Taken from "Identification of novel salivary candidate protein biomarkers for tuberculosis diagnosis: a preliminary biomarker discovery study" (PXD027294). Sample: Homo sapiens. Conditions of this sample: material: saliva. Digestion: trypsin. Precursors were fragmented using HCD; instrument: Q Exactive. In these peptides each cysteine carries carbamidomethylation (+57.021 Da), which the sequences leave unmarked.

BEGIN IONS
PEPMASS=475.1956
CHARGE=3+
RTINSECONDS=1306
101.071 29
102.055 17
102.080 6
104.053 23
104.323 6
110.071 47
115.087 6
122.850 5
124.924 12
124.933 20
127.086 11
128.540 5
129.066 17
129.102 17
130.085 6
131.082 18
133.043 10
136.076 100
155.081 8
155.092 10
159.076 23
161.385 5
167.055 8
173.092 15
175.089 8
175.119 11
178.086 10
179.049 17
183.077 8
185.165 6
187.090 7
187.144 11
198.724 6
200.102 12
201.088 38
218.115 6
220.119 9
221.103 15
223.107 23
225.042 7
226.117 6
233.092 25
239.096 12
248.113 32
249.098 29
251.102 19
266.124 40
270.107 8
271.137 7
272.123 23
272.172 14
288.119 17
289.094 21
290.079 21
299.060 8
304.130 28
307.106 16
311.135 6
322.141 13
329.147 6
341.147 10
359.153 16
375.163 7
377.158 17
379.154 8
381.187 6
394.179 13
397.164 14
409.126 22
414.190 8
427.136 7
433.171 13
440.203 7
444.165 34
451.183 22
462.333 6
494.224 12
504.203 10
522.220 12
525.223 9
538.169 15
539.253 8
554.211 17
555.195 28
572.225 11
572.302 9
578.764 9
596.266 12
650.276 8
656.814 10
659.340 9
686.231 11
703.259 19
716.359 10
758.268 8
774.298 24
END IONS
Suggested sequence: YSAEAQAMQHQC, probability 0.99
Modified residues: only the fixed ones | Calculated monoisotopic mass: 1422.5656 Da | Precursor mass error: -0.5 ppm | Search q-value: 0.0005 | Protein match: Mucin-5B (MUC5B, Q9HC84) | Position in protein: 5691-5702 | Measured neutral mass: 1422.565 Da | Peptide ends: one end was not made by the enzyme | Order not shown by the fragments: Y1-S2
Annotation:
- immonium Y, 136.076
- immonium H, 110.071
- y3, 444.165
- immonium Q, 101.071
- b3-H2O, 304.130
- y4-NH3, 555.195
- b2-H2O, 233.092
- y6, 774.298
- immonium M, 104.053
- a2, 223.107
- int AEA, 272.123
- b4, 451.183
- y2-NH3, 290.079
- y2-H2O, 289.094
- y5, 703.259
- b2, 251.102
- int SAE, 288.119
- y4-H2O, 554.211
- y1, 179.049
- immonium E, 102.055
- int SAEA, 359.153
- y2, 307.106
- int MQH, 397.164
- b3, 322.141
- b4-H2O, 433.171
- a5, 494.224
- b5, 522.220
- y5-NH3, 686.231
- y4, 572.225
- b5-H2O, 504.203
- immonium C(cam), 133.043
- int MQHQ, 525.223
- b6, 650.276
- int SAE-H2O, 270.107
- y3-NH3, 427.136
- int EAQ-H2O, 311.135
- int EAQ, 329.147